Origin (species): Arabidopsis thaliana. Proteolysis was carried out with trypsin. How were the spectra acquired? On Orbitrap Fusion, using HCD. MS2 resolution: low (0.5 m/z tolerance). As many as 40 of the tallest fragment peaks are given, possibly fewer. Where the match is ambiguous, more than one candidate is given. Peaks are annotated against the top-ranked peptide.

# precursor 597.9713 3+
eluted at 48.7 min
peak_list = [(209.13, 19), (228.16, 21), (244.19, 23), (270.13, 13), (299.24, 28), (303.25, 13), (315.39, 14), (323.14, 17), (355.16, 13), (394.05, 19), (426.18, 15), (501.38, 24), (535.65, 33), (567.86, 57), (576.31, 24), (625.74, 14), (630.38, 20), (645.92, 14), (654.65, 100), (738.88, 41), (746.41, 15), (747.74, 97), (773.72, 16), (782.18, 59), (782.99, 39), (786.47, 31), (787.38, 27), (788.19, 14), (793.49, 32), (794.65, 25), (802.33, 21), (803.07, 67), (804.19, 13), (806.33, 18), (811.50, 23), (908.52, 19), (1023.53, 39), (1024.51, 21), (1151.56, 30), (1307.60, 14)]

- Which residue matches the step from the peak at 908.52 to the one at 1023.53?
  Between the peaks lies a gap of 115.01, matching aspartate (D), for which the residue mass is 115.03.

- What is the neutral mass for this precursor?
  1790.892 Da, calculated as (m/z − 1.00728) × 3.

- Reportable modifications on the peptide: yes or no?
  None.

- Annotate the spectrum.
  - y2, 303.25
- y4, 501.38
- y5, 630.38
- y6, 793.49
- y7, 908.52
- y8, 1023.53
- y9, 1151.56
- y9++, 576.31
- y10++, 625.74
- y11, 1307.60
- y11++, 654.65
- y12++, 747.74
- y13++, 811.50
- b3, 299.24
- y8 iso1, 1024.51

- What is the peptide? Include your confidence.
  AVQWGVQDDYEVVRK
Match confidence: 0.99
Other candidates: none found

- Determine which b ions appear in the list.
  b3.